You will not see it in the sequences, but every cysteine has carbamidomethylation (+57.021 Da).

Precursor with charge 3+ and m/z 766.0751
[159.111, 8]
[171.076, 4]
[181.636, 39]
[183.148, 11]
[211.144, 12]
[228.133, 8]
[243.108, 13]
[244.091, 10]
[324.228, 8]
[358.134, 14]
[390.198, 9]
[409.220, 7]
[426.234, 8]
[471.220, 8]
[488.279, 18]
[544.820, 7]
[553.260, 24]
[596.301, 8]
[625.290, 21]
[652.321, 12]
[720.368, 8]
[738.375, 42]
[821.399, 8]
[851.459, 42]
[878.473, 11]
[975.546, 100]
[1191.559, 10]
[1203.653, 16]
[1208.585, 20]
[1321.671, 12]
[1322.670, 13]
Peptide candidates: {"HTAVTDLLNQDLPILVYAGDK": "near certain, 99%"}
PTMs: none
Bonds covered: 10 of 20
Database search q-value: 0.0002
Organism: Saccharomyces cerevisiae
Annotated peaks:
internal LP-CO 183.15
internal LP 211.14
internal LN 228.13
internal NQ 243.11
internal QD 244.09
internal LPI 324.23
internal NQD 358.13
y4 390.20
b4 409.22
b8 2+ 426.23
internal LNQD 471.22
y9 2+ 488.28
y10 2+ 544.82
y5 553.26
b6 625.29
y6 652.32
b7-H2O 720.37
b7 738.38
b8 851.46
y9 975.55
b11-NH3 1191.56
y11 1203.65
b11 1208.59
b12 1321.67
b12 M+1 1322.67

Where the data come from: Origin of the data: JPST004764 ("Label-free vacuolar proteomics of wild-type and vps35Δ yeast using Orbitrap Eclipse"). The sample derives from Saccharomyces cerevisiae. Experimental condition: strain: BY4741; material: isolated vacuoles; genotype: wild type; time: stationary phase. Enzymatic digestion was performed using trypsin. Instrument and fragmentation method: Orbitrap Eclipse, HCD.